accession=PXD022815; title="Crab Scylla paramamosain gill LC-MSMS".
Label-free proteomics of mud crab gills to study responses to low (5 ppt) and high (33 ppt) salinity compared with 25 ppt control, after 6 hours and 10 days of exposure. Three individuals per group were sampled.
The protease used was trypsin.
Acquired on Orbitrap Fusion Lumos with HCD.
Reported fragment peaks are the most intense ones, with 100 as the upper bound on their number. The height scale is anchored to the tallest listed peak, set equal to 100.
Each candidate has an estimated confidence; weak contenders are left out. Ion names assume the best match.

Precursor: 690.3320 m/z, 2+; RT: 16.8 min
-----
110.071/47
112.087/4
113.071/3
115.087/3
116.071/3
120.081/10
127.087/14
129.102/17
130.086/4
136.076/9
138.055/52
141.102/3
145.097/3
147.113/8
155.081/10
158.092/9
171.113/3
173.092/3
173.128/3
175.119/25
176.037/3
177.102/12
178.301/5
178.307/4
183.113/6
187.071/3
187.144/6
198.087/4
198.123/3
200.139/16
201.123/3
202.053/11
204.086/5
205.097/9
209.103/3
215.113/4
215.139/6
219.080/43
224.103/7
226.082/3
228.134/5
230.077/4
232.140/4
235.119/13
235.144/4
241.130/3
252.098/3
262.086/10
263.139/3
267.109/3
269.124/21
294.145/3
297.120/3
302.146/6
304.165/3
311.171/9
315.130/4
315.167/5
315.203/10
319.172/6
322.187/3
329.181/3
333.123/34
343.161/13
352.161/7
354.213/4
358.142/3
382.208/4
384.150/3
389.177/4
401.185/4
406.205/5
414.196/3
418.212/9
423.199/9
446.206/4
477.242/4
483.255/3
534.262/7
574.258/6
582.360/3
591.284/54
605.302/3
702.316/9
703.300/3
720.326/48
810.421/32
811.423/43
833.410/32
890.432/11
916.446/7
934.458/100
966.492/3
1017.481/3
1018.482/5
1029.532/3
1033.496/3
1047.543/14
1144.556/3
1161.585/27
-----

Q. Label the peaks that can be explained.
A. y1 +R (175.12); y2 +G (232.14); y3 +S (319.17); y4 +S (406.21); y5 +A (477.24); y6 +G (534.26); y7 +G (591.28); y8 +E (720.33); y9 +I (833.41); y10 +T (934.46); y11 +I (1047.54); y12 +N (1161.59); b2 +AM[+15.9949] (219.08); b3 +N (333.12); b4 +I (446.21); y1-NH3 (158.09); y2-NH3 (215.11); y3-NH3 (302.15); y4-NH3 (389.18); y7-NH3 (574.26); y8-H2O (702.32); y8-NH3 (703.30); y10-H2O (916.45); y11-H2O (1029.53); y12-NH3 (1144.56); b2-CH4SO (155.08); b3-CH4SO (269.12); b4-CH4SO (382.21); b5-CH4SO (483.26); a4 (418.21); internal-EG (187.07); internal-IT-CO (187.14); internal-NI-CO (200.14); internal-IT (215.14); internal-NI (228.13); internal-M[+15.9949]N (262.09); internal-NIT-H2O (311.17); internal-EGGA (315.13); internal-NIT (329.18); R-NH3 immonium (112.09)

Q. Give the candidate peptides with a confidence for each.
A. AM[+15.9949]NITIEGGASSGR
Confidence: 0.99

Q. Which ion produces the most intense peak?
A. m/z 934.458 = y10; the last 10 residues (TIEGGASSGR), charge 1+.

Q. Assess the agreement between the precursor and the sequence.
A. Against the calculated m/z of 690.3328, the error is -1.2 ppm.

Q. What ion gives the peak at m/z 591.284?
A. At m/z 591.284 the ion is y7, which denotes the last 7 residues (GGASSGR), charge 1+.